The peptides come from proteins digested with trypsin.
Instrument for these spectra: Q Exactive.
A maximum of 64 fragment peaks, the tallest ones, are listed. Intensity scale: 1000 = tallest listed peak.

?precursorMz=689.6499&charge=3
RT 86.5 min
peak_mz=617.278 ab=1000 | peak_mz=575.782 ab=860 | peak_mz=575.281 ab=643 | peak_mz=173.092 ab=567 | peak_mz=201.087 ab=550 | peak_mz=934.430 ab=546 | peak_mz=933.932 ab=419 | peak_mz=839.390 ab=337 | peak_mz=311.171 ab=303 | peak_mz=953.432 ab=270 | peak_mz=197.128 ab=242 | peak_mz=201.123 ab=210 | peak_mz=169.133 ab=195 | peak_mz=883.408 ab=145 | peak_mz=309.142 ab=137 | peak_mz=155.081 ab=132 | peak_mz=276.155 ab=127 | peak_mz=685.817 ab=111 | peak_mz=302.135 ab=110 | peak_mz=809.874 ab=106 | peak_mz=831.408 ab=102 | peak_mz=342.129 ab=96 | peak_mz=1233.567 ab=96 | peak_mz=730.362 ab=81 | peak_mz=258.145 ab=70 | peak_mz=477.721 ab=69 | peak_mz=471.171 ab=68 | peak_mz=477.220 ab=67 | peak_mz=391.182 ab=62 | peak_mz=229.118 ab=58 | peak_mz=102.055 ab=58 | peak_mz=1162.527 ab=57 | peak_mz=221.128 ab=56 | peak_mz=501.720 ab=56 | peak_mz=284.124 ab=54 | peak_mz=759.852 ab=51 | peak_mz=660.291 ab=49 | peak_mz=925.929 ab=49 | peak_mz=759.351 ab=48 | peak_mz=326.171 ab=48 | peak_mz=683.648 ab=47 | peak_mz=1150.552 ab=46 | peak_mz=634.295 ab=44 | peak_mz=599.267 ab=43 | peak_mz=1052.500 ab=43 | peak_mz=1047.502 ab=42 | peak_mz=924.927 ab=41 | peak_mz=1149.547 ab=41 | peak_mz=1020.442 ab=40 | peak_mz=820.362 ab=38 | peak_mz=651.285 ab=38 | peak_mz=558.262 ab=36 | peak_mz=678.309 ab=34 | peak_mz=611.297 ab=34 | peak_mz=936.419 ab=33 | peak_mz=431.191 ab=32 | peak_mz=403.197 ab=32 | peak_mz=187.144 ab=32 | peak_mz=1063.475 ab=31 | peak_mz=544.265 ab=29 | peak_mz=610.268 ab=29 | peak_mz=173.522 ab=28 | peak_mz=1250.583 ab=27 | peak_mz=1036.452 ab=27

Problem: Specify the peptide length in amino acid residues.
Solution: The peptide has 18 residues.

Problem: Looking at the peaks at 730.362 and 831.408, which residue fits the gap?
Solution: A gap of 101.046 fits threonine (T), residue mass 101.048.

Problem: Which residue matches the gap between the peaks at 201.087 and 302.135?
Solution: Spacing 101.048 -> threonine (T), residue mass 101.048.

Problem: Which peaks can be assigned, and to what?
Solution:
276.155 y2
391.182 y3
617.278 y5
309.142 y5^2
730.362 y6
831.408 y7
1047.502 y9
1162.527 y10
1233.567 y11
685.817 y12^2
759.351 y13^2
809.874 y14^2
883.408 y15^2
933.932 y16^2
201.087 b2
302.135 b3
1020.442 b9
258.145 y2-H2O
599.267 y5-H2O
924.927 y16-H2O^2
284.124 b3-H2O
431.191 b4-H2O
501.720 b9-H2O^2
558.262 b10-H2O^2
660.291 b12-H2O^2
173.092 a2
683.648 precursor-H2O^3
201.123 int. DI-CO
229.118 int. DI
342.129 int. PED
471.171 int. PEDE
102.055 imm(E)
759.852 y13^2 isotope
934.430 y16^2 isotope

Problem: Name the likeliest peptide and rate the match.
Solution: AETFTFHADICTLPEDEK
Conf.: 99%

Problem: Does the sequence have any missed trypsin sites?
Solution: Zero.

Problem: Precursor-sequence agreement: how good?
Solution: Since the calculated m/z is 689.6507, the error works out to -1.2 ppm.